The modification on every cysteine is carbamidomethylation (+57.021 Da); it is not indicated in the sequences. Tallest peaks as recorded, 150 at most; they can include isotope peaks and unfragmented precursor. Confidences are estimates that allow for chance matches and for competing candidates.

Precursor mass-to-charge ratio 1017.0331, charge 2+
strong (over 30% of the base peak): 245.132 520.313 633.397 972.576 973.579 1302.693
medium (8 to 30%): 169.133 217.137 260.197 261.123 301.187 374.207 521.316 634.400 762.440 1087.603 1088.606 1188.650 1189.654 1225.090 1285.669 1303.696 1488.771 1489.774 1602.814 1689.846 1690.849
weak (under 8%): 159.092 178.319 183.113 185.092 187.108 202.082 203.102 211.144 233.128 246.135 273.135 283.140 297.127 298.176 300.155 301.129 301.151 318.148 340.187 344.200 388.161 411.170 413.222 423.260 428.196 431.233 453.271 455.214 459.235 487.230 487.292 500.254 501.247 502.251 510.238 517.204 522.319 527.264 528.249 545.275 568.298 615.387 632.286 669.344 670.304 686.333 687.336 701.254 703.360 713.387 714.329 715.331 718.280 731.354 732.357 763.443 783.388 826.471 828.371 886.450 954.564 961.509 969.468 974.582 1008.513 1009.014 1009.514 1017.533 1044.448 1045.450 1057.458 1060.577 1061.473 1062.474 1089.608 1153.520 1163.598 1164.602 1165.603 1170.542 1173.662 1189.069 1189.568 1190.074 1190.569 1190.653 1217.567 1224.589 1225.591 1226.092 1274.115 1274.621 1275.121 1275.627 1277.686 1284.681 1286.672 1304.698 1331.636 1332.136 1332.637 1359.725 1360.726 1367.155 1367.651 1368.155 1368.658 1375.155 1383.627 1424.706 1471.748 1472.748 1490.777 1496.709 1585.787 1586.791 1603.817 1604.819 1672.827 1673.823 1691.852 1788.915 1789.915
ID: LMVSNWNTDPLELPYLK
ID confidence: 90%
PTMs: none
Monoisotopic mass: 2032.0339 Da
Share of listed intensity explained: 79%
Precursor neutral mass: 2032.052 Da
Order not shown by the fragments: L1-M2, P10-L11, L16-K17
Annotation: 520.313: y4; 972.576: y8; 1302.693: y11; 245.132: b2; 973.579: y8 iso1; 633.397: y5; 1303.696: y11 iso1; 1188.650: y10; 217.137: a2; 521.316: y4 iso1; 1087.603: y9; 1488.771: y12; 1689.846: y14; 1489.774: y12 iso1; 1690.849: y14 iso1; 1189.654: y10 iso1; 260.197: y2; 1088.606: y9 iso1; 374.207: int(LPY); 762.440: y6; 1285.669: y11-17; 634.400: y5 iso1; 261.123: int(PY); 1602.814: y13; 344.200: b3; 714.329: b6-17; 731.354: b6; 974.582: y8 iso2; 453.271: int(PLEL); 1603.817: y13 iso1; 1304.698: y11 iso2; 301.129: int(NW); 423.260: y3; 159.092: imm W; 340.187: int(PLE); 1286.672: y11-17 iso1; 1691.852: y14 iso2; 1490.777: y12 iso2; 528.249: b5-17; 1061.473: b9; 1672.827: y14-17; 301.151: int(VSN); 763.443: y6 iso1; 1009.014: p-17^2 iso1; 1190.653: y10 iso2; 388.161: int(SNW); 1788.915: y15; 1044.448: b9-17; 1008.513: p-17^2; 1789.915: y15 iso1; 1284.681: y11-18; 246.135: b2 iso1; 187.108: int(VS); 233.128: int(PY-28); 545.275: b5; 527.264: b5-18; 202.082: int(SN); 1471.748: y12-17; 431.233: b4; 413.222: b4-18; 1009.514: p-17^2 iso2; 273.135: int(NW-28); 1673.823: y14-17 iso1; 517.204: int(WNTD); 703.360: a6; 1383.627: b12-17; 211.144: int(PL); 954.564: y8-18; 283.140: int(VSN-18); 1496.709: b13-17; 1604.819: y13 iso2; 522.319: y4 iso2; 715.331: b6-17 iso1; 1472.748: y12-17 iso1; 487.292: int(LPYL); 732.357: b6 iso1; 1062.474: b9 iso1; 713.387: int(PLELPY); 828.371: b7-17; 1585.787: y13-17; 1045.450: b9-17 iso1; 318.148: int(MVS); 886.450: y15-17^2; 487.230: int(VSNW); 1089.608: y9 iso2; 1586.791: y13-17 iso1; 455.214: int(DPLE)

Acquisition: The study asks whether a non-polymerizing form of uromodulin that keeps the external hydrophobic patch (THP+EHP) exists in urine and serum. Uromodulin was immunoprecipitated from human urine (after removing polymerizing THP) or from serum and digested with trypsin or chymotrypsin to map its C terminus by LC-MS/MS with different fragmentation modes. Sample details: organism: Homo sapiens; method: Orbitrap Fusion Lumos, trypsin digest, EThcD. The enzyme used for digestion was trypsin. MS2 fragmentation method: HCD.